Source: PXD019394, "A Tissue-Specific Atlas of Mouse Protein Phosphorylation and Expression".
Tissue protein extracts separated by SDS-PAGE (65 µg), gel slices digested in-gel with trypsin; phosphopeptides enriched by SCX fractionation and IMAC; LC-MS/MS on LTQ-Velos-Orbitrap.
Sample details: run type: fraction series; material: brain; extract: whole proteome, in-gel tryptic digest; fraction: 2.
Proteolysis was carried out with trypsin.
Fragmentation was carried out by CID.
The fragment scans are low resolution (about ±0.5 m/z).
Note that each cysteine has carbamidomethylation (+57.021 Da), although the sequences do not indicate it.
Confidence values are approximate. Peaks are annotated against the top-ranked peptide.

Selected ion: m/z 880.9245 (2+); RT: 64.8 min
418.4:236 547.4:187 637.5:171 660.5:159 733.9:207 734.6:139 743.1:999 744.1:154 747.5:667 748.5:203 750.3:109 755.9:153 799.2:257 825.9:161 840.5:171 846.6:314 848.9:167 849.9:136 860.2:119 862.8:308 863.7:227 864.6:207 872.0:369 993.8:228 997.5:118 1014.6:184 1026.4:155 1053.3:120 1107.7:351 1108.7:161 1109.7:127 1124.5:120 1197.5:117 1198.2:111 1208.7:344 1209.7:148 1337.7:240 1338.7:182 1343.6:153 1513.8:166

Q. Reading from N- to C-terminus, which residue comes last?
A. K = lysine.

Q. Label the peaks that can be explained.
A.
418.4 → y4
547.4 → y5
660.5 → y6
747.5 → y7
846.6 → y8
993.8 → y9
1107.7 → y10
1208.7 → y11
1337.7 → y12
743.1 → y13 2+
1014.6 → b8
1343.6 → b11
1513.8 → b13
750.3 → b6-H2O
997.5 → b8-NH3
872.0 → p-H2O 2+
748.5 → y7 isotope
1108.7 → y10 isotope
1209.7 → y11 isotope
1338.7 → y12 isotope

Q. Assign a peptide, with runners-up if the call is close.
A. FEFETNM[Oxidation]VSLEGLTK (very high)

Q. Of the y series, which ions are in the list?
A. y4, y5, y6, y7, y8, y9, y10, y11, y12 and y13.

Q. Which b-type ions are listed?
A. b8, b11 and b13.

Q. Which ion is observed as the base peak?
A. m/z 743.1 represents y13 2+, namely the last 13 residues (FETNMVSLEGLTK), charge 2+.